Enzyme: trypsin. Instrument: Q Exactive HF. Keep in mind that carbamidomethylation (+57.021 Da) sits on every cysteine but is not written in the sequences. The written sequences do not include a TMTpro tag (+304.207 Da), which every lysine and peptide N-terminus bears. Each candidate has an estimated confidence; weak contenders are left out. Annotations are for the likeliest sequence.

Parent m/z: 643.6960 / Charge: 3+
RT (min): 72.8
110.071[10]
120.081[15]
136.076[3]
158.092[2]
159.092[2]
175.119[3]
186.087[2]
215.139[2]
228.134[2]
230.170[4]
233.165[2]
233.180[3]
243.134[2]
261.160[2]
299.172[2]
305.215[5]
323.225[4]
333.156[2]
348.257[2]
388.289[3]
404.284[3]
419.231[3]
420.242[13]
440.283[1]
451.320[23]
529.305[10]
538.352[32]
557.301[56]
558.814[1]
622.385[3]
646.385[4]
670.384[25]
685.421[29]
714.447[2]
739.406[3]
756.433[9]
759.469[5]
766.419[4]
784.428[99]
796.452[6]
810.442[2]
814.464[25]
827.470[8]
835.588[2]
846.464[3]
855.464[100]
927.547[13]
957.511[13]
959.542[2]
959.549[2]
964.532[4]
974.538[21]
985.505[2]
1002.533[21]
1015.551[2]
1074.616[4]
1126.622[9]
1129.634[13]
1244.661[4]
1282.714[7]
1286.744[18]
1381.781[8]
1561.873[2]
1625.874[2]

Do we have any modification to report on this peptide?
The answer is no.

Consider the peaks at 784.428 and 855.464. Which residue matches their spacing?
The difference is 71.036, which corresponds to alanine (A), residue mass 71.037.

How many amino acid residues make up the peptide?
Its length is 11 residues.

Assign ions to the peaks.
451.320 y1+, 538.352 y2+, 685.421 y3+, 814.464 y4+, 927.547 y5+, 1074.616 y6+, 420.242 b1+, 557.301 b2+, 670.384 b3+, 784.428 b4+, 855.464 b5+, 1002.533 b6+, 1244.661 b8+, 796.452 y4-H2O+, 766.419 b4-H2O+, 419.231 b5-H2O++, 985.505 b6-NH3+, 529.305 a2+, 756.433 a4+, 827.470 a5+, 974.538 a6+, 158.092 internal NA-CO, 186.087 internal NA, 215.139 internal LE-CO, 228.134 internal LN, 233.165 internal FL-CO, 243.134 internal LE, 261.160 internal FL, 299.172 internal LNA, 333.156 internal NAF, 110.071 imm(H), 120.081 imm(F), 305.215 whole tag

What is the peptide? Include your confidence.
* DHLNAFLEFSK (confident, 99%)

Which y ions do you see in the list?
y1, y2, y3, y4, y5 and y6.